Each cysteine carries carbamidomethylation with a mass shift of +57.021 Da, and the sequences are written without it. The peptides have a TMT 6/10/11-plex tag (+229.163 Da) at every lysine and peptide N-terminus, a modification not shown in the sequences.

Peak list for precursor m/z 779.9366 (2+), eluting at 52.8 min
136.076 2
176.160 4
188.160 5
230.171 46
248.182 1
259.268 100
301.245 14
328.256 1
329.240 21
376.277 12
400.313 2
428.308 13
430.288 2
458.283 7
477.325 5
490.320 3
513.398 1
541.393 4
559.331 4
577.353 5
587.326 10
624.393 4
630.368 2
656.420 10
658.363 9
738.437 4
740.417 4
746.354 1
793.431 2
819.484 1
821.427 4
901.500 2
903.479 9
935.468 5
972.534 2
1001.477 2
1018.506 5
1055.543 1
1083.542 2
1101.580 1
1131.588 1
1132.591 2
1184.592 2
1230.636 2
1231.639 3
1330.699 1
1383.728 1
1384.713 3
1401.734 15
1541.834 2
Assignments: y1 (376.277); y2 (477.325); y3 (624.393); y4 (738.437); y5 (901.500); y6 (972.534); y7 (1101.580); b1 (329.240); b2 (458.283); b3 (587.326); b4 (658.363); b5 (821.427); b6 (935.468); a1 (301.245); a2 (430.288); a3 (559.331); a4 (630.368); a5 (793.431); Imm-Y (136.076); cleaved tag (230.171)
Candidate sequences:
  VEEAYNFTK [fairly confident]
PTMs: only the fixed ones | Elemental formula: C66[13C]8H113N13[15N]2O21 | Theoretical neutral mass: 1557.8445 Da | Share of listed intensity explained: 43% | Bonds covered: 8 of 8 | Source protein: Small ribosomal subunit protein uS2 (rpsB, P21464) | Position in protein: 50-58 | Organism: Bacillus subtilis

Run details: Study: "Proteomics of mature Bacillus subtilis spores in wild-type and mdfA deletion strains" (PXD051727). The specimen is from Bacillus subtilis PY79. Enzymatic digestion was performed using trypsin. The peptides were measured on Orbitrap Fusion.